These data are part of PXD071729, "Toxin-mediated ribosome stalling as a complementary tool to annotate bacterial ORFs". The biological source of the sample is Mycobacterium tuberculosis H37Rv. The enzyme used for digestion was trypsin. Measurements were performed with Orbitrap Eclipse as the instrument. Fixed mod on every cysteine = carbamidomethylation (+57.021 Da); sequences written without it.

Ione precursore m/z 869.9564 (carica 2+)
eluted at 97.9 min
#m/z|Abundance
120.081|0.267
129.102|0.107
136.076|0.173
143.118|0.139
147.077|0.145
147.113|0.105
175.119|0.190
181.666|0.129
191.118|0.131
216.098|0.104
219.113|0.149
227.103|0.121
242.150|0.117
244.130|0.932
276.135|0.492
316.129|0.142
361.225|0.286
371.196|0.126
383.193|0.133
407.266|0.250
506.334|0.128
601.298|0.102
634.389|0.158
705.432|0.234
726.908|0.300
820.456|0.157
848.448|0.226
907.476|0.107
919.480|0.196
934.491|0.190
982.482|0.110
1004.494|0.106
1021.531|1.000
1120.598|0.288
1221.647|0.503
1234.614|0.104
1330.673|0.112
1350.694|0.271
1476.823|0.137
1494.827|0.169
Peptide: FAGLETVSNDAGAVFIK
P(correct): 0.99
Formula: C79H123N19O25 | Error: +2.6 ppm | Matched intensity: 54% | From protein: Possible oxidoreductase (Rv0245, O53667) | Protein positions: 96-112
Annotated peaks:
147.113,y1 +K
407.266,y3 +FI
506.334,y4 +V
634.389,y6 +GA
705.432,y7 +A
820.456,y8 +D
934.491,y9 +N
1021.531,y10 +S
1120.598,y11 +V
1221.647,y12 +T
1350.694,y13 +E
219.113,b2 +FA
276.135,b3 +G
129.102,y1-H2O
601.298,b6-H2O
191.118,a2
242.150,int AGL
371.196,int AGLE
120.081,immonium F